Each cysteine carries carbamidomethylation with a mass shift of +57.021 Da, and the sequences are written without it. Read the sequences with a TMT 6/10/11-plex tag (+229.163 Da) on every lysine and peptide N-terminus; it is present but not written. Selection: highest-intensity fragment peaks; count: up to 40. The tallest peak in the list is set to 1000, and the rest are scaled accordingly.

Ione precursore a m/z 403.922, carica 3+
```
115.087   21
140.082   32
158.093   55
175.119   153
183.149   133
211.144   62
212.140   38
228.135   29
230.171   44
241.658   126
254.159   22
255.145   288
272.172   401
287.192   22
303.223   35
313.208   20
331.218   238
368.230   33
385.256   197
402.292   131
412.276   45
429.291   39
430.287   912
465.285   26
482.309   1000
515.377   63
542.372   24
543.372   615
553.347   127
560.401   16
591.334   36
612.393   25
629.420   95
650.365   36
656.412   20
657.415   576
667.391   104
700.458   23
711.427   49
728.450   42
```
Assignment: TVLNAPLPR
Estimated confidence: 99%
Modified residues: only the fixed ones; Monoisotopic mass: 1208.7444 Da; Bonds covered: 8 of 8; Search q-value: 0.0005; Taxon: Chlamydomonas reinhardtii; Observed mass: 1208.744 Da; Residues the ladder does not order: none
Ion assignments:
482.309	y4
430.287	b2
543.372	b3
657.415	b4
272.172	y2
255.145	y2-NH3
331.218	b1
385.256	y3
175.119	y1
183.149	int. PL-CO
402.292	a2
553.347	y5
241.658	y4^2
667.391	y6
629.420	a4
515.377	a3
211.144	int. PL
158.093	y1-NH3
711.427	b5-NH3
412.276	b2-H2O
230.171	tag ion
728.450	b5
650.365	y6-NH3
303.223	a1
368.230	y3-NH3
228.135	int. LN
465.285	y4-NH3
700.458	a5

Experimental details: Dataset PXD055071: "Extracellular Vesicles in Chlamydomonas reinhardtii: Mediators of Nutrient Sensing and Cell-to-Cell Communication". Sample organism: Chlamydomonas reinhardtii. Protein digestion was performed with trypsin. The peptide ions were fragmented by HCD; the mass spectrometer was Orbitrap Fusion.